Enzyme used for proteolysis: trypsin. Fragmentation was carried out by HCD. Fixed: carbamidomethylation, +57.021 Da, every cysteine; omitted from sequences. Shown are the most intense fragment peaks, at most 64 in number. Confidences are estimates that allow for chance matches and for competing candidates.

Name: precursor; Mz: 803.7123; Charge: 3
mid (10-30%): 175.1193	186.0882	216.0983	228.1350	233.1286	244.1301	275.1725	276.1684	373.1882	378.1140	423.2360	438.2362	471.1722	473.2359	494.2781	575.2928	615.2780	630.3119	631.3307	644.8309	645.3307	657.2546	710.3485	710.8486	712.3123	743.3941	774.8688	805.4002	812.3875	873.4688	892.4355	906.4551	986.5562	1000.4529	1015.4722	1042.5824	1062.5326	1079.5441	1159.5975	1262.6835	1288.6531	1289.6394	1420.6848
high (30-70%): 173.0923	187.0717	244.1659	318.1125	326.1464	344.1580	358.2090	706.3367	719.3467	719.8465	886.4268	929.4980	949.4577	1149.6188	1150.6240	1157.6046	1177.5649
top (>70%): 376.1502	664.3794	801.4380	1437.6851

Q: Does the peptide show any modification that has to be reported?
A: No modifications to list.

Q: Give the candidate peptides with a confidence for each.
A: TAANSDNLGQPYDLGSVMHYGAK
P(correct): 99%

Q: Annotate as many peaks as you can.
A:
- 173.0923: b2
- 244.1301: b3
- 275.1725: y3
- 376.1502: internal PYD
- 438.2362: y4
- 575.2928: y5
- 657.2546: b7-NH3
- 706.3367: y6
- 710.3485: y13-H2O++
- 710.8486: y13-H2O++ 13C
- 719.3467: y13++
- 719.8465: y13++ 13C
- 774.8688: y14-NH3++
- 805.4002: y7
- 892.4355: y8
- 949.4577: y9
- 1062.5326: y10
- 1177.5649: y11
- 1437.6851: y13
Likely co-fragmented peptide: AGNTIYLSGSLGLDPK (2+), giving y2 244.1659, b4 344.1580, y9 873.4688, y10 986.5562, y11 1149.6188